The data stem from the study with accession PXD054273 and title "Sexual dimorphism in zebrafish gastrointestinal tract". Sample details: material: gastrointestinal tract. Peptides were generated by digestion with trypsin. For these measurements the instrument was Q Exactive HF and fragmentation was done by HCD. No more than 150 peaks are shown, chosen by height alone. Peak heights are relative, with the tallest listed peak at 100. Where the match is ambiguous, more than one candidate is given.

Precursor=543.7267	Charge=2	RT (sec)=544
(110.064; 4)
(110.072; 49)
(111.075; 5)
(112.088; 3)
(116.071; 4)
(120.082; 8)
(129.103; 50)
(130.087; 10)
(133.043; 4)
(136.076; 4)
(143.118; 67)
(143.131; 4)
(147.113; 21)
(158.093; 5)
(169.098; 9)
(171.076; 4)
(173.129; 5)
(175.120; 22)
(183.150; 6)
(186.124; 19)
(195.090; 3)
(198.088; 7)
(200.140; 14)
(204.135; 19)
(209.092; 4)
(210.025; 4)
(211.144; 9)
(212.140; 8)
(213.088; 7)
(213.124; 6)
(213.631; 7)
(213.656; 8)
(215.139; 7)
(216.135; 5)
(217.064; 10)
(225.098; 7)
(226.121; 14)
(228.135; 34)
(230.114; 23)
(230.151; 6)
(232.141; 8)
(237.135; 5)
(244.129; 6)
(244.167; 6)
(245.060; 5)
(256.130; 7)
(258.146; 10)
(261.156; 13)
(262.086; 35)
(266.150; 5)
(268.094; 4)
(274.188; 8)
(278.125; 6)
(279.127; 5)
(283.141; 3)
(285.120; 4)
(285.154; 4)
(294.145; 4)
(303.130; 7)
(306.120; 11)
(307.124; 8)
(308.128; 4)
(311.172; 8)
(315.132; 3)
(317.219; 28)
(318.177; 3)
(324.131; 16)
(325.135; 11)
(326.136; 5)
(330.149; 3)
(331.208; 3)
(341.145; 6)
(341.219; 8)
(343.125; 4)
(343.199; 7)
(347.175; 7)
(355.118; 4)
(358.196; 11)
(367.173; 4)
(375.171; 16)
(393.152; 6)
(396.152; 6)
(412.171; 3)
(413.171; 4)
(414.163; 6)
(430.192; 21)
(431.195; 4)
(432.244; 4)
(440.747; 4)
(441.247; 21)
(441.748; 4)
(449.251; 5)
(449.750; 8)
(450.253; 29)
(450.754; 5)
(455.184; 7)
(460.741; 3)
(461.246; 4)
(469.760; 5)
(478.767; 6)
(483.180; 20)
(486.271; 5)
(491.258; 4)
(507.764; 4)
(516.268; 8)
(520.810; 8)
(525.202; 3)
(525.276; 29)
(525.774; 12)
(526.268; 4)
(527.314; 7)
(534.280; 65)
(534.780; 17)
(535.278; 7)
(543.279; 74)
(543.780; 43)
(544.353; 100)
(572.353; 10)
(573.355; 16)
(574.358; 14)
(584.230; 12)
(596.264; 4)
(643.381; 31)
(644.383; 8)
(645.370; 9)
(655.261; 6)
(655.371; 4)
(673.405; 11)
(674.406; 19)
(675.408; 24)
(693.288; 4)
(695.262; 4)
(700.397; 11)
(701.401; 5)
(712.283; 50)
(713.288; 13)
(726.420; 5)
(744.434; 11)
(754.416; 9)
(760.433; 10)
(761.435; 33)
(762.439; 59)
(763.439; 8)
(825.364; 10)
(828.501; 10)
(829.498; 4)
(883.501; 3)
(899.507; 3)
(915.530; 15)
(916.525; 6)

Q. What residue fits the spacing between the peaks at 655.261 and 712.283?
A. Subtraction gives 57.022, which matches the residue mass of glycine (G) (57.021).

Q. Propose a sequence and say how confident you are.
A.
1) M(ox)NIGAGC(cam)HPN [0.99]

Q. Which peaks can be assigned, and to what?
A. 110.07 immonium H, 111.08 immonium H iso1, 133.04 immonium C(cam), 198.09 b2-CH4SO, 213.09 y2-NH3, 230.11 y2, 245.06 b2-NH3, 262.09 b2, 311.17 b3-CH4SO, 347.18 a3, 367.17 y3, 375.17 b3, 584.23 y5, 655.26 y6, 695.26 y7-NH3, 712.28 y7, 713.29 y7 iso1, 825.36 y8

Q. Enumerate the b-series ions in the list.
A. b2 and b3.

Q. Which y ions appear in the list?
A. y2, y3, y5, y6, y7 and y8.

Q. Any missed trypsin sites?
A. No missed sites.

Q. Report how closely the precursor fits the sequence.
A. The deviation from the calculated m/z of 543.7264 is +0.5 ppm.